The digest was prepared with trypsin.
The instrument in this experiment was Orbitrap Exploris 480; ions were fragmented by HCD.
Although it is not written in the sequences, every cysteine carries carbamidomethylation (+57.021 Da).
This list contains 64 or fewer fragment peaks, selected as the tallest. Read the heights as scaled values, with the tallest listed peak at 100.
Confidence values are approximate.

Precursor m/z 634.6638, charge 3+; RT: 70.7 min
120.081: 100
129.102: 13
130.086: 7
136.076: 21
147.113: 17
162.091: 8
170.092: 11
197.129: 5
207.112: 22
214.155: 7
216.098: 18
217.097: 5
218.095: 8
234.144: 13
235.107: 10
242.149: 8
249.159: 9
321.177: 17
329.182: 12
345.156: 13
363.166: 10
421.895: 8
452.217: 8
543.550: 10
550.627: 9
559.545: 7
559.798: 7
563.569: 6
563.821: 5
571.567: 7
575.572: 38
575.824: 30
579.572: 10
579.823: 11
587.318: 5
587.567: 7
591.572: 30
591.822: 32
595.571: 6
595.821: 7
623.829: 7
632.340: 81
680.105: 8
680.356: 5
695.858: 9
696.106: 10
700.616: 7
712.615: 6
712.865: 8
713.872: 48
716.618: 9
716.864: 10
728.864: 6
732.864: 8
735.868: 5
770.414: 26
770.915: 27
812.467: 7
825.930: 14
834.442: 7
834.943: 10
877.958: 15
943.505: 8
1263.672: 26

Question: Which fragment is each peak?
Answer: [(147.113, "y1"), (234.144, "y2"), (321.177, "y3"), (452.217, "y4"), (1263.672, "y12"), (632.340, "y12^2"), (713.872, "y13^2"), (770.414, "y14^2"), (834.442, "y15^2"), (877.958, "y16^2"), (235.107, "b2"), (363.166, "b3"), (129.102, "y1-18"), (130.086, "y1-17"), (623.829, "y12-17^2"), (217.097, "b2-18"), (345.156, "b3-18"), (207.112, "a2"), (197.129, "internal-PV"), (214.155, "internal-QL-28"), (216.098, "internal-SQ"), (242.149, "internal-QL"), (329.182, "internal-SQL"), (120.081, "immonium F"), (136.076, "immonium Y"), (770.915, "y14^2 13C"), (834.943, "y15^2 13C")]

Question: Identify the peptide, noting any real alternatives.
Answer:
#1 FSQLYPVTRSASIMSSK - 99%

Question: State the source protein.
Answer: Sortilin-related receptor (LOC113495973, A0A7E5VRL7), residues 479 to 495.

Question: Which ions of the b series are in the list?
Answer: b2 and b3.

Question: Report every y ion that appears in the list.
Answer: y1, y2, y3, y4, y12, y13, y14, y15 and y16.